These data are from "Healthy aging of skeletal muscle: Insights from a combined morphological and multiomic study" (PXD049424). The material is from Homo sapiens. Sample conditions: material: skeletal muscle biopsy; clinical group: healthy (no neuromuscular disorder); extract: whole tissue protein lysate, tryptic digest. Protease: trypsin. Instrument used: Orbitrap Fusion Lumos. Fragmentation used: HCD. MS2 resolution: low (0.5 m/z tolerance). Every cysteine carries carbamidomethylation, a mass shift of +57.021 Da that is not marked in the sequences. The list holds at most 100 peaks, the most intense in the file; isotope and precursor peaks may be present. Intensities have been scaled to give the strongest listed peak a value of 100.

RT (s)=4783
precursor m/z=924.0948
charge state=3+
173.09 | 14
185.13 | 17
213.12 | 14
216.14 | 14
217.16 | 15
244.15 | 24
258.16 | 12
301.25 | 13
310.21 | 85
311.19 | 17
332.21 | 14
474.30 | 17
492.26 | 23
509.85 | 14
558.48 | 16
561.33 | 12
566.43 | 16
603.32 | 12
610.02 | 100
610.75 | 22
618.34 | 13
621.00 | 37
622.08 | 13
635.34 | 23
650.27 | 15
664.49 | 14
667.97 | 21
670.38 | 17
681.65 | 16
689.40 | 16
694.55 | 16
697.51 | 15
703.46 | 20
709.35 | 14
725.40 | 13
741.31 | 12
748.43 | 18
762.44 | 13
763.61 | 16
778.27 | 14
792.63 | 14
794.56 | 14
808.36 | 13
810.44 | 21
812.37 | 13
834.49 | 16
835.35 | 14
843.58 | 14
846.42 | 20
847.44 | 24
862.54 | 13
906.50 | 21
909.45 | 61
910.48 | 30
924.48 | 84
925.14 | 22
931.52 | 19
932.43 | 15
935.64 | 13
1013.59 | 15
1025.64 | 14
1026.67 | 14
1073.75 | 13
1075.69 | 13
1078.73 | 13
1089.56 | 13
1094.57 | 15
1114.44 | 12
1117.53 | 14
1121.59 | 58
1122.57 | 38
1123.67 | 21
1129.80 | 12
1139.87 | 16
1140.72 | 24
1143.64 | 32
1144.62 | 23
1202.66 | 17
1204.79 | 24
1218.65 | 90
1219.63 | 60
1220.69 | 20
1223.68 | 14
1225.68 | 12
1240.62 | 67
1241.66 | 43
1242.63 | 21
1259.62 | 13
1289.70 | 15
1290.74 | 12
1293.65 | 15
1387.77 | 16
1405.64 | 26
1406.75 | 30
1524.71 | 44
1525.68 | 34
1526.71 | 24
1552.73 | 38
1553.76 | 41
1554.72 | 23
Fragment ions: no ion series assigned
Leading candidate: no peptide assigned
Precursor neutral mass: 2769.263 Da